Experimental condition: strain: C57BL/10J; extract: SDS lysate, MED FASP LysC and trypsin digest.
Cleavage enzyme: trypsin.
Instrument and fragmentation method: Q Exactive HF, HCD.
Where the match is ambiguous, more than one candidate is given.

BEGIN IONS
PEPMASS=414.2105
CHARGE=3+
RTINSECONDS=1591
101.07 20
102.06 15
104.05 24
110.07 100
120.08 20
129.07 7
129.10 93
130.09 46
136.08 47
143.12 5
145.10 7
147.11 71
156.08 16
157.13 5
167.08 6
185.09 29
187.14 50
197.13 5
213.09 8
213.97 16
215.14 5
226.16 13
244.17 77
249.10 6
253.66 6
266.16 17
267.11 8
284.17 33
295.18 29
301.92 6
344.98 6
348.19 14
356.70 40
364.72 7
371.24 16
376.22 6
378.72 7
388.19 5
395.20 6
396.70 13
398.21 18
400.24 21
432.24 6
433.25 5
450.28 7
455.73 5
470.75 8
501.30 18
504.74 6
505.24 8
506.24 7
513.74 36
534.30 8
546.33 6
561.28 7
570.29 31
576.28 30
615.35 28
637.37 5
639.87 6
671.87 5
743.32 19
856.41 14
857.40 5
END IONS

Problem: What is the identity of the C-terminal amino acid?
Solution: K (lysine).

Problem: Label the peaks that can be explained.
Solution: 102.06 (imm E); 104.05 (imm M); 110.07 (imm H); 129.10 (y1-H2O); 130.09 (y1-NH3); 136.08 (imm Y); 147.11 (y1); 187.14 (a2); 197.13 (b2-H2O); 215.14 (b2); 249.10 (internal-EH-H2O); 266.16 (y2-H2O); 267.11 (internal-EH); 284.17 (y2); 371.24 (b3); 395.20 (y3-H2O); 504.74 (y7-H2O(2+)); 513.74 (y7(2+)); 534.30 (b4); 561.28 (y8-H2O(2+)); 570.29 (y8(2+)); 576.28 (y4)

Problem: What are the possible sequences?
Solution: TIRYMYEHK, 99%

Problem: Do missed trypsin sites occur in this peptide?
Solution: The missed-cleavage count is 1, with no cut after R3.

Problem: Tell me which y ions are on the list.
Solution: y1, y2, y4, y7 and y8.

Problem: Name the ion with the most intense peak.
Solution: m/z 110.07 corresponds to imm H, i.e. the immonium ion of histidine.

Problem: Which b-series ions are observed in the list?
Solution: b2, b3 and b4.